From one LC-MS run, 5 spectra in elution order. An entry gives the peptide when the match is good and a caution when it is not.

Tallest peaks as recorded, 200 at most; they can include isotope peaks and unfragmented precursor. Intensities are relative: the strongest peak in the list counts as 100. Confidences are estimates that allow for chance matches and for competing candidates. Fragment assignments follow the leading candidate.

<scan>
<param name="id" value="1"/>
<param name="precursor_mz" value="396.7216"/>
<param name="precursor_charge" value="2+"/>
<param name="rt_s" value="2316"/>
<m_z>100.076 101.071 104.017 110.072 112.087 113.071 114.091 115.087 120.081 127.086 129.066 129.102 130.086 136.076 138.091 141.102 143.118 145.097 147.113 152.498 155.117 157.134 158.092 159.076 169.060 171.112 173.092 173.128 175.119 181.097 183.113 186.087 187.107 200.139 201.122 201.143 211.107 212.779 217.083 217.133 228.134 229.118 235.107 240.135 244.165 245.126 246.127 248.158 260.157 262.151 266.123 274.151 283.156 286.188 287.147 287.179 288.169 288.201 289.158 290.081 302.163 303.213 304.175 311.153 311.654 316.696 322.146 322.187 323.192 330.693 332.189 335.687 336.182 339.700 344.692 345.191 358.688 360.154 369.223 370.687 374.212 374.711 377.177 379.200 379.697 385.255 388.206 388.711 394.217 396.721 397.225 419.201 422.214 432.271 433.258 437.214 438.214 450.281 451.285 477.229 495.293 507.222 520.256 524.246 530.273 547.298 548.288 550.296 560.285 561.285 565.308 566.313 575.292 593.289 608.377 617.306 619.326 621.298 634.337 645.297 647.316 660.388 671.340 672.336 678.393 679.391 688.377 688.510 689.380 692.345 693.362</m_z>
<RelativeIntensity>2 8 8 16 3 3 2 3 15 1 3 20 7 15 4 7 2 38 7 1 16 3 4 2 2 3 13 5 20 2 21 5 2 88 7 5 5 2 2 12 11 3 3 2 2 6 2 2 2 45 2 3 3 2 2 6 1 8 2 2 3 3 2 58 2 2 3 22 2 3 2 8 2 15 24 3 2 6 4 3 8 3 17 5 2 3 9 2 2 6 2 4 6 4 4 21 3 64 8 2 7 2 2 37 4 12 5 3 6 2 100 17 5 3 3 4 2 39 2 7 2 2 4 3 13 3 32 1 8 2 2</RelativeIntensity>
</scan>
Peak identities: imm R-NH3 at 112.087 | imm F at 120.081 | a(2) at 143.118 | y(1)-NH3 at 158.092 | b(2) at 171.112 | y(1) at 175.119 | a(3) at 200.139 | a(3) isotope at 201.143 | b(3) at 228.134 | y(4)-H2O^2+ at 274.151 | y(4)^2+ at 283.156 | y(2)-H2O at 304.175 | y(2) at 322.187 | y(2) isotope at 323.192 | p-NH3^2+ at 388.206 | p-NH3^2+ isotope at 388.711 | p^2+ at 396.721 | p^2+ isotope at 397.225 | y(3)-H2O at 419.201 | y(3) at 437.214 | y(3) isotope at 438.214 | y(4)-H2O at 547.298 | y(4)-NH3 at 548.288 | y(4) at 565.308 | y(4) isotope at 566.313 | y(6) at 693.362
Best match: VAGKS(+27.99)FR
Confidence: 75%
Other candidates: VAGK(+27.99)SFR (prob. 10%); another sequence or form (prob. 15%)
Localization is not certain.

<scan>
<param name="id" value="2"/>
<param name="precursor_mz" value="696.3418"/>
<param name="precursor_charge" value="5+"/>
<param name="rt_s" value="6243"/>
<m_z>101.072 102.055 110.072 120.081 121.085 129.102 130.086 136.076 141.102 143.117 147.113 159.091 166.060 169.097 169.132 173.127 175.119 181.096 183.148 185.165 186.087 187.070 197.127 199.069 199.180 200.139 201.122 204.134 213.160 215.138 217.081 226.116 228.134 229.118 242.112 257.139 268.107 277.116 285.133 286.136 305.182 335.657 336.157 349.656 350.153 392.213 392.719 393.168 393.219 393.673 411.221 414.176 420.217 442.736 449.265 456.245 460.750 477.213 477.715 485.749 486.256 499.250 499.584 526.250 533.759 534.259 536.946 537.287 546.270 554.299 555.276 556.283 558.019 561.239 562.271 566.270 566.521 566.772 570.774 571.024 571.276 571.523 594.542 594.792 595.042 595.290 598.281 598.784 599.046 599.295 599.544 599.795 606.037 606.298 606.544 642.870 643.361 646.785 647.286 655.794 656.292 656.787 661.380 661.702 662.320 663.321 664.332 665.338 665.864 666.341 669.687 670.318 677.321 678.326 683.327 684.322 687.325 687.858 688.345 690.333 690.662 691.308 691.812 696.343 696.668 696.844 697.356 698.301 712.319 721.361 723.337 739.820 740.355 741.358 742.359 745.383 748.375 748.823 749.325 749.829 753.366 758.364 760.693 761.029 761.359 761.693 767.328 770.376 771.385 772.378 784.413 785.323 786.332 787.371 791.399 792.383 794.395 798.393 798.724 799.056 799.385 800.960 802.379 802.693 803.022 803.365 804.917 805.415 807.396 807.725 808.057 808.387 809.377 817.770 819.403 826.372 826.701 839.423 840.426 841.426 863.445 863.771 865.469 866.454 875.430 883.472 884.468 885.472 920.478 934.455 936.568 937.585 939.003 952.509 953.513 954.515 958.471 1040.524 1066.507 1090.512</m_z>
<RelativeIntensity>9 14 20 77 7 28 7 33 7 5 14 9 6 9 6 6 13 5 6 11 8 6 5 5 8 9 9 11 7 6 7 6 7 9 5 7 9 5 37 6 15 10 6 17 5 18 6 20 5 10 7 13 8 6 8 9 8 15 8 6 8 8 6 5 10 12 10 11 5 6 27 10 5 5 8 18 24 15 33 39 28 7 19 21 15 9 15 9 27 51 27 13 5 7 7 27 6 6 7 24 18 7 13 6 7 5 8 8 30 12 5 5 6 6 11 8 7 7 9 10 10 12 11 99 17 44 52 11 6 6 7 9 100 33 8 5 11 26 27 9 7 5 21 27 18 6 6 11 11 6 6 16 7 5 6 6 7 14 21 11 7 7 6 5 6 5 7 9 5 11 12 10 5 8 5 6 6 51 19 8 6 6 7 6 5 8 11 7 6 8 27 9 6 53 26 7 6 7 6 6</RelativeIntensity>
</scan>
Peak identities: none
Best match: not identified

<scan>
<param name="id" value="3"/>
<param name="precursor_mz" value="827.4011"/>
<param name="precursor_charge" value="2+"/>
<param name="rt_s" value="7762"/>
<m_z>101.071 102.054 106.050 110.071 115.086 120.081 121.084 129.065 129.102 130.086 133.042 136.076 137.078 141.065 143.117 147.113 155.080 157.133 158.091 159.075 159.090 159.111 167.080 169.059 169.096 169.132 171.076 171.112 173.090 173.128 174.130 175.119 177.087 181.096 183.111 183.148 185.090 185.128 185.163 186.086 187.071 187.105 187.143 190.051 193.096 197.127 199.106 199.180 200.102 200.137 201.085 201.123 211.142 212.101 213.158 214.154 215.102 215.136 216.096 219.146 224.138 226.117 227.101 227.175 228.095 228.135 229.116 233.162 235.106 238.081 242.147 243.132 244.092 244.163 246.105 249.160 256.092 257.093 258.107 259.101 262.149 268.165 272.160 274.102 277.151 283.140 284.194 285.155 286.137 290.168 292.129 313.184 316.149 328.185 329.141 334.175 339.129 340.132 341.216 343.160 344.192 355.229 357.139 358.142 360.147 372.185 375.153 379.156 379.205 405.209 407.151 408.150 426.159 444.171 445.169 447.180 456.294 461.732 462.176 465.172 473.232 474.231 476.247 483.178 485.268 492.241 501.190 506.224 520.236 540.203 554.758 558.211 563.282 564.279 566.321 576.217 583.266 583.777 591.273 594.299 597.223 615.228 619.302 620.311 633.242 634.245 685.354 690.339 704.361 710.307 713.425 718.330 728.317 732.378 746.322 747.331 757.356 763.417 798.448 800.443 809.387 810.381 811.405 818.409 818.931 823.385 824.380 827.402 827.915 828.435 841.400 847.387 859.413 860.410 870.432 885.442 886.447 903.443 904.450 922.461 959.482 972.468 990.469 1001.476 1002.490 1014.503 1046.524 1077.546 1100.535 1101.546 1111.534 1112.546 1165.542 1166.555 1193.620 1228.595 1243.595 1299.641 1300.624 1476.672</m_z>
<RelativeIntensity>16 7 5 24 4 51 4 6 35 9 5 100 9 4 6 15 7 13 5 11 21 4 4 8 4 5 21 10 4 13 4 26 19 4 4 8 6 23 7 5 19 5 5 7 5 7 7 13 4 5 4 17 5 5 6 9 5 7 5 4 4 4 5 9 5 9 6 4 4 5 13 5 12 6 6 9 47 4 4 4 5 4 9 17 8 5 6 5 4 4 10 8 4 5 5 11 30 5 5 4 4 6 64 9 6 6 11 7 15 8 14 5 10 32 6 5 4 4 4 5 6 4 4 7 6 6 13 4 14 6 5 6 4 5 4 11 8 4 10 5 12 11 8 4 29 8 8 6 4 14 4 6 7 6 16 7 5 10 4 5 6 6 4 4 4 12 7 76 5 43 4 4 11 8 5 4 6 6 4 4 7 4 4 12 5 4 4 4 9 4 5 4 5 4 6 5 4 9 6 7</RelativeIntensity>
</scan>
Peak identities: y(1) at 106.050 | imm Y at 136.076 | imm Y isotope at 137.078 | a(2) at 159.075 | b(2)-H2O at 169.059 | y(2) at 177.087 | b(2) at 187.071 | internal GGI at 228.135 | internal DAG at 244.092 | a(3) at 246.105 | b(3)-H2O at 256.092 | b(3)-H2O isotope at 257.093 | internal SGGG at 259.101 | y(3)-H2O at 272.160 | b(3) at 274.102 | internal GIL at 284.194 | internal GGGI at 285.155 | internal VDA at 286.137 | y(3) at 290.168 | internal AGY at 292.129 | internal LVD at 328.185 | internal GYL at 334.175 | internal GGIL at 341.216 | internal VDAG at 343.160 | b(4)-H2O at 357.139 | b(4)-H2O isotope at 358.142 | b(4) at 375.153 | internal AGYL at 405.209 | internal DAGY at 407.151 | b(5)-H2O at 444.171 | b(5) at 462.176 | y(5)-H2O at 492.241 | b(6)-H2O at 501.190 | b(7)-H2O at 558.211 | y(6)-H2O at 563.282 | b(7) at 576.217 | b(8)-H2O at 615.228 | b(8) at 633.242 | b(8) isotope at 634.245 | a(9) at 718.330 | b(9)-H2O at 728.317 | b(9) at 746.322 | b(9) isotope at 747.331 | p-H2O^2+ at 818.409 | p^2+ at 827.402 | b(10)-H2O at 841.400 | b(10) at 859.413 | b(10) isotope at 860.410
Best match: (+27.99)-SASTSGGGILVDAGYLAS
Confidence: 40%
Other candidates: another sequence or form (prob. 60%)

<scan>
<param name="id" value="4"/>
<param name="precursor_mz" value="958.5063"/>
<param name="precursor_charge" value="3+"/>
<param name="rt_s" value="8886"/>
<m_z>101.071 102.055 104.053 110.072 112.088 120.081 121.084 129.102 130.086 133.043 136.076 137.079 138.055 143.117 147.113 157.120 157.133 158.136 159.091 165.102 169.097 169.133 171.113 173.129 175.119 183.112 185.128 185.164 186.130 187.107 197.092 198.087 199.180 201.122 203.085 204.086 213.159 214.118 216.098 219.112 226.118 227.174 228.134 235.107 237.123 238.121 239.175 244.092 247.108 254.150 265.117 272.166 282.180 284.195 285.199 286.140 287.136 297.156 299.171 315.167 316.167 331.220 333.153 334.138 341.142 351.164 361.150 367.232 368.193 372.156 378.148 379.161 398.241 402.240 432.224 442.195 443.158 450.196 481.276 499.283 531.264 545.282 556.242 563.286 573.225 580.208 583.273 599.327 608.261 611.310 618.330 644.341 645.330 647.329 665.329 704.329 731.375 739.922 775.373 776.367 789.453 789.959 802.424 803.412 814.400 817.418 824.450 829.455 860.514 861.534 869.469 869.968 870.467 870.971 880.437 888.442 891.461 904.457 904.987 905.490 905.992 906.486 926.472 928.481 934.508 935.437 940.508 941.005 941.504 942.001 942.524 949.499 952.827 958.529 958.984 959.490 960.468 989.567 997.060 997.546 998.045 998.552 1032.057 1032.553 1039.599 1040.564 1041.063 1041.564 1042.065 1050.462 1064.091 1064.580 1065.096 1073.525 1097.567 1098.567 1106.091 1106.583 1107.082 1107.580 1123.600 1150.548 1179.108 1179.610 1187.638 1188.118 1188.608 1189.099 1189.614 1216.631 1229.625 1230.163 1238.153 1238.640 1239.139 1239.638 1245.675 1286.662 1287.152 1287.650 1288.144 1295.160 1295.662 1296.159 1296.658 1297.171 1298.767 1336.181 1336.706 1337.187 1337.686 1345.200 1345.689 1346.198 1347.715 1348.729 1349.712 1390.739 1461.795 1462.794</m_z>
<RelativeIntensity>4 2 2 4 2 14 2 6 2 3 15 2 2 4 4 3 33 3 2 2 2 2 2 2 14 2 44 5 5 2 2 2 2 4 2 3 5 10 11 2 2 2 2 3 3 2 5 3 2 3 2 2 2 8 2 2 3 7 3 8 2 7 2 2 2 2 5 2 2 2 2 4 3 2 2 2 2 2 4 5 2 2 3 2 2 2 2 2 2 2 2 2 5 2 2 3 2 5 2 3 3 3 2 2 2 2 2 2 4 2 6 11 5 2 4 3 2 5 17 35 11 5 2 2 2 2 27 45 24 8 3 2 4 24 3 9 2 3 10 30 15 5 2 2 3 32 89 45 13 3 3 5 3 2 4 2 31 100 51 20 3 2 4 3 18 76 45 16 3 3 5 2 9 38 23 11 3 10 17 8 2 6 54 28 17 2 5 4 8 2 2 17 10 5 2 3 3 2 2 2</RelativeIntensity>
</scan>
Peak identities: imm E at 102.055 | imm M at 104.053 | imm R-NH3 at 112.088 | imm C(cam) at 133.043 | imm Y at 136.076 | imm Y isotope at 137.079 | a(2) at 157.133 | a(2) isotope at 158.136 | y(1) at 175.119 | b(2) at 185.128 | b(2) isotope at 186.130 | b(3) at 284.195 | b(3) isotope at 285.199 | internal VNT-H2O at 297.156 | internal VNT at 315.167 | internal VNT isotope at 316.167 | y(2) at 331.220 | internal NTY-H2O at 361.150 | internal NTY at 379.161 | b(4) at 398.241 | b(5)-H2O at 481.276 | b(5) at 499.283 | b(6)-H2O at 644.341 | b(6)-NH3 at 645.330 | y(13)^2+ at 739.922 | b(7)-H2O at 775.373 | b(7)-NH3 at 776.367 | y(14)^2+ at 789.453 | y(14)^2+ isotope at 789.959 | y(7)-NH3 at 829.455 | y(15)^2+ at 869.469 | y(15)^2+ isotope at 869.968 | y(15)^2+ 2nd isotope at 870.467 | y(15)^2+ 3rd isotope at 870.971 | b(8) at 880.437 | y(16)^2+ at 904.987 | y(16)^2+ isotope at 905.490 | y(16)^2+ 2nd isotope at 905.992 | y(16)^2+ 3rd isotope at 906.486 | y(17)^2+ at 940.508 | y(17)^2+ isotope at 941.005 | y(17)^2+ 2nd isotope at 941.504 | y(17)^2+ 3rd isotope at 942.001 | y(8)-NH3 at 942.524 | y(18)^2+ at 997.060 | y(19)-NH3^2+ at 1032.057 | y(19)-NH3^2+ isotope at 1032.553 | y(19)^2+ at 1040.564 | y(19)^2+ isotope at 1041.063 | y(19)^2+ 2nd isotope at 1041.564 | y(19)^2+ 3rd isotope at 1042.065 | y(20)-NH3^2+ at 1097.567 | y(20)^2+ at 1106.091 | y(20)^2+ isotope at 1106.583 | y(20)^2+ 2nd isotope at 1107.082 | y(20)^2+ 3rd isotope at 1107.580 | y(21)-NH3^2+ at 1179.108 | y(21)-NH3^2+ isotope at 1179.610 | y(22)-NH3^2+ at 1229.625 | y(22)^2+ at 1238.153 | y(23)-NH3^2+ at 1286.662 | y(23)^2+ at 1295.160 | y(23)^2+ isotope at 1295.662 | y(23)^2+ 2nd isotope at 1296.159 | y(23)^2+ 3rd isotope at 1296.658 | y(24)-NH3^2+ at 1336.181 | y(12)-H2O at 1347.715 | y(12)-NH3 at 1348.729 | b(25)^2+ at 1349.712 | y(13)-NH3 at 1461.795 | y(13)-NH3 isotope at 1462.794
Best match: AIVNTYMSLAAC(+57.02)VITAYALSSLVERR with an M+1 precursor
Confidence: 99%
PTMs: carbamidomethylation on C12; Elemental formula: C126H210N34O38S2

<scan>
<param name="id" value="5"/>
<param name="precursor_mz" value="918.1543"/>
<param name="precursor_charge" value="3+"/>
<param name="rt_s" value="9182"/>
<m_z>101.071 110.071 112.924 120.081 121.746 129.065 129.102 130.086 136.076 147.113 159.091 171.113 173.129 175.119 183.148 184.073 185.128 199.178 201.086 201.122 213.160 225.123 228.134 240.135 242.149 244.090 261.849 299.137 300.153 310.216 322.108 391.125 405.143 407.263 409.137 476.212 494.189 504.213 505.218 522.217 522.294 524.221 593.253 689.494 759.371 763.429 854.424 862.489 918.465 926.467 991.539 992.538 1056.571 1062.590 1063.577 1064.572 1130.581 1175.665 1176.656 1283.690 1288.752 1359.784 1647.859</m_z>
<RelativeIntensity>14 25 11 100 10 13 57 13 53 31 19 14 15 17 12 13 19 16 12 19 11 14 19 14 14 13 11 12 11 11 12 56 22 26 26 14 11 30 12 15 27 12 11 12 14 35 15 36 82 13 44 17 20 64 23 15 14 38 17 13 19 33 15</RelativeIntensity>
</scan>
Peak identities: imm Q at 101.071 | imm F at 120.081 | internal AG at 129.065 | y(1)-H2O at 129.102 | y(1)-NH3 at 130.086 | y(1) at 147.113 | internal SI-CO at 173.129 | internal IA at 185.128 | internal AE at 201.086 | internal SI at 201.122 | internal VQ at 228.134 | internal QL at 242.149 | internal AEV at 300.153 | b(3) at 322.108 | b(4)-H2O at 391.125 | y(3) at 407.263 | b(4) at 409.137 | b(5)-H2O at 504.213 | b(5)-H2O isotope at 505.218 | b(5) at 522.217 | y(4) at 522.294 | b(6) at 593.253 | y(6) at 763.429 | y(7) at 862.489 | y(8) at 991.539 | y(8) isotope at 992.538 | y(9) at 1062.590 | y(10) at 1175.665 | y(11) at 1288.752 | y(12) at 1359.784
Best match: VC(+47.98)ASIAGQSISNTIALLAEVQLDFLK
Confidence: 85%
Other candidates: another sequence or form (prob. 15%)
PTMs: trioxidation on C2; Elemental formula: C120H202N30O41S

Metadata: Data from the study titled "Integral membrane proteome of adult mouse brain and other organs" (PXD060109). The sample comes from Mus musculus. The digestion used trypsin.